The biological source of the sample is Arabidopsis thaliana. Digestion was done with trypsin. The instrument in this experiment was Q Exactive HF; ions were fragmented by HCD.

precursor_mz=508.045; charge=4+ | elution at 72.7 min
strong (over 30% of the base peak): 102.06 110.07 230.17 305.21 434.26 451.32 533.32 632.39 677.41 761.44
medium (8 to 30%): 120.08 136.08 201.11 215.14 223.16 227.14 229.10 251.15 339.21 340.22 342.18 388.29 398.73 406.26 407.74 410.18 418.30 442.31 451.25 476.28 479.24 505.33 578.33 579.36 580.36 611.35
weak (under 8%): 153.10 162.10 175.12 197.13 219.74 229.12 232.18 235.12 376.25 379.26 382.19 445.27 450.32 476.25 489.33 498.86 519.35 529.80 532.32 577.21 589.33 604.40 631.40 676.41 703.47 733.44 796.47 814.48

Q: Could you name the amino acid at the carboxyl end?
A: Residue: lysine (K).

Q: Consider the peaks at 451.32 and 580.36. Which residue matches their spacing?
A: Gap: 129.04 | Match: glutamate (E) | Residue mass: 129.04

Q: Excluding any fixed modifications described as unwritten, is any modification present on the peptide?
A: Modified: yes (a TMTpro tag on the N-terminus and a TMTpro tag on K12).

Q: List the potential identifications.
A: (tmtpro)-EVVELPMLHPEK(tmtpro) - 0.99

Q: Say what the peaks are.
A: {"102.06": "immonium E", "110.07": "immonium H", "201.11": "int(PM-CO)", "223.16": "int(LH-CO)", "229.10": "int(PM)", "229.12": "int(VE)", "235.12": "int(HP)", "251.15": "int(LH)", "305.21": "intact tag", "339.21": "y3 2+", "342.18": "int(LPM)", "382.19": "int(MLH)", "398.73": "y4-H2O 2+", "406.26": "a1", "407.74": "y4 2+", "434.26": "b1", "451.32": "y1", "479.24": "int(PMLH)", "505.33": "a2", "529.80": "y6 2+", "533.32": "b2", "578.33": "y7 2+", "580.36": "y2", "604.40": "a3", "632.39": "b3", "677.41": "y3", "733.44": "a4", "761.44": "b4"}